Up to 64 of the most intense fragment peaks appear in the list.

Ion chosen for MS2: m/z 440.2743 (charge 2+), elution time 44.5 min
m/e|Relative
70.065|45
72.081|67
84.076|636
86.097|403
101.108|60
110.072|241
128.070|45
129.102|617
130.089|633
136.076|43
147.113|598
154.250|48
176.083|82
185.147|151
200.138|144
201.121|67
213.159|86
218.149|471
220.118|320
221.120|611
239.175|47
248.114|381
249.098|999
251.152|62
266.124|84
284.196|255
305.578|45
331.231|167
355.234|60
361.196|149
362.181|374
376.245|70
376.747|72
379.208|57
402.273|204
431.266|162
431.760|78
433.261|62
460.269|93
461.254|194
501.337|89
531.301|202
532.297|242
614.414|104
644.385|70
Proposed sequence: QHLVALAK (confidence 0.99)
Mods: none | Chemical formula: C40H70N12O10 | Precursor error: +0.3 ppm | Intensity explained: 66% | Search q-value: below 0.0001 | From protein: Uncharacterized protein (SPD_0547, A0A0H2ZNC3) | Organism: Streptococcus pneumoniae | Observed mass: 878.534 Da
What each peak is: {"72.081": "imm(V)", "86.097": "imm(L/I)", "101.108": "imm(K)", "110.072": "imm(H)", "129.102": "y1-H2O", "147.113": "y1", "200.138": "y2-H2O", "201.121": "y2-NH3", "213.159": "internal LV", "218.149": "y2", "248.114": "b2-H2O", "249.098": "b2-NH3", "266.124": "b2", "284.196": "internal LVA", "331.231": "y3", "355.234": "internal VALA", "361.196": "b3-H2O", "362.181": "b3-NH3", "376.245": "y7^2+", "379.208": "b3", "402.273": "y4", "431.266": "parent-H2O^2+", "431.760": "parent-NH3^2+", "460.269": "b4-H2O", "461.254": "b4-NH3", "501.337": "y5", "531.301": "b5-H2O", "644.385": "b6-H2O"}

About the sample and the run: Species listed for the study: Streptococcus pneumoniae TIGR4 and Streptococcus pneumoniae D39. Protease: trypsin. Tandem mass spectra were obtained on Q Exactive HF.